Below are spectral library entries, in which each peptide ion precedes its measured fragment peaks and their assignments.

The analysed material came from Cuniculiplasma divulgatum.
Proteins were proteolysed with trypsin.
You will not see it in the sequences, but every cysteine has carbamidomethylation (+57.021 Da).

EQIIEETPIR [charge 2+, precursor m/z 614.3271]
[233.092, 5]
[258.107, 22] <b2>
[261.086, 9]
[318.130, 5]
[341.017, 100]
[343.014, 20]
[344.012, 5]
[371.191, 13] <b3>
[382.255, 10]
[385.255, 6] <y3>
[386.244, 4]
[395.179, 4]
[409.213, 6]
[414.232, 7]
[453.213, 6]
[454.225, 6]
[466.255, 9]
[470.246, 7]
[485.253, 5]
[486.302, 12] <y4>
[489.761, 11]
[522.741, 10]
[549.353, 7]
[556.686, 4]
[561.260, 7]
[561.585, 7]
[576.966, 9]
[588.780, 8]
[607.260, 8]
[607.776, 5]
[626.828, 6]
[632.682, 5]
[646.840, 4]
[647.277, 5]
[654.722, 30]
[655.393, 14]
[655.975, 8]
[657.065, 8]
[657.759, 4]
[665.260, 5]
[695.035, 5]
[710.867, 7]
[710.951, 4]
[717.340, 4]
[718.835, 6]
[726.377, 8] <y6-H2O>
[735.123, 4]
[744.390, 78] <y6>
[751.354, 9]
[760.274, 4]
[765.676, 31]
[771.439, 17]
[775.900, 11]
[841.383, 8]
[853.370, 7]
[857.473, 71] <y7>
[858.158, 5]
[887.454, 7]
[945.490, 6]
[970.565, 40] <y8>
[993.471, 5]
[1015.528, 8]
[1100.031, 5]
[1146.462, 5]
ID confidence: 0.90

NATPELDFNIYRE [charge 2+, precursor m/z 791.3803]
[186.085, 3] <b2>
[201.122, 1]
[287.133, 4] <b3>
[467.221, 1] <y3>
[651.300, 2]
[689.834, 1] <y11-H2O++>
[726.048, 1]
[773.876, 1]
[782.377, 4] <p-H2O++>
[793.383, 2]
[810.369, 1]
[810.859, 1]
[841.421, 2] <y6>
[956.448, 4] <y7>
[961.776, 1]
[1039.514, 1]
[1069.536, 2] <y8>
[1167.582, 1]
[1198.581, 2] <y9>
[1298.632, 2]
[1581.755, 100] <p>
ID confidence: 0.99

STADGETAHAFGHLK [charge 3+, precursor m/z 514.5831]
[116.067, 3]
[127.083, 4]
[136.073, 14]
[143.077, 2]
[161.089, 3]
[170.057, 2]
[171.074, 4]
[187.070, 2]
[228.132, 3]
[233.089, 5]
[255.149, 3]
[260.193, 2]
[261.085, 2]
[269.122, 6]
[278.110, 5]
[299.170, 2]
[304.159, 2]
[328.184, 2] <y6-NH3++>
[351.164, 2]
[374.815, 2]
[383.202, 9]
[399.189, 3]
[443.222, 6]
[448.525, 2]
[455.718, 2]
[457.746, 3]
[466.751, 2]
[477.741, 2]
[483.513, 3]
[485.571, 2] <y14+++>
[493.588, 4]
[498.229, 4]
[508.580, 11] <p-H2O+++>
[526.924, 5]
[532.926, 7]
[550.296, 2]
[556.319, 8]
[556.330, 6]
[557.293, 60]
[559.290, 2]
[601.347, 2] <y5>
[607.273, 3]
[618.320, 2]
[653.365, 9]
[653.374, 37]
[672.383, 5] <y6>
[678.845, 2]
[687.365, 2]
[727.859, 2] <y14++>
[730.374, 3]
[740.443, 13]
[794.450, 3]
[805.408, 5]
[811.481, 22]
[823.397, 12]
[908.472, 4]
[912.472, 22]
[922.460, 19]
[930.478, 12]
[965.550, 100]
[1004.484, 2]
[1167.593, 5] <y11>
[1282.620, 15] <y12>
[1353.658, 43] <y13>
ID confidence: 0.99